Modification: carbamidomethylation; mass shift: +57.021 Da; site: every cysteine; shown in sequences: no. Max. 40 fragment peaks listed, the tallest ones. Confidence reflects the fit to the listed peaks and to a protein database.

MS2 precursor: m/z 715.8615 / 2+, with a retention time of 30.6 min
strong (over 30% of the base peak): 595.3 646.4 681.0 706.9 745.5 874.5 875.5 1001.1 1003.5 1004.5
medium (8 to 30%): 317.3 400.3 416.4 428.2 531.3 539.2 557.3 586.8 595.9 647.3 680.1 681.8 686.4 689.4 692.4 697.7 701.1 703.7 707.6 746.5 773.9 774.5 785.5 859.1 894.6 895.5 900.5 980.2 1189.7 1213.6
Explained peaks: y9 (1003.5); y8 (874.5); y7 (745.5); y6 (646.4); y9 13C (1004.5); y8 13C (875.5); precursor-H2O++ (706.9); y10++ (595.3); y10 (1189.7); b5 (557.3); b7 (785.5); a4 (400.3); b11 (1213.6); y5 (531.3); b4 (428.2); b6 (686.4); y6 13C (647.3); y7 13C (746.5); b5-H2O (539.2); b8 (900.5); y4 (416.4); y3 (317.3)
Top candidate: LGAWEEVN(deam)DVVAK
Confidence: near certain
Other candidates: none in contention
Chemical formula: C64H99N15O22
Mass error: -0.3 ppm
Matched intensity: 68%
Residues whose order the peaks leave open: L1-A3, A12-K13

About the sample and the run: The sample material stems from Eubacterium limosum. Recorded for this sample: strain: ATCC 8486; material: cells; medium: defined medium with 50 mM proline betaine; treatment: growth substrate proline betaine. Digestion of the proteins employed trypsin. Acquired on Orbitrap Fusion. Expect fragment mass errors of up to 0.5 m/z.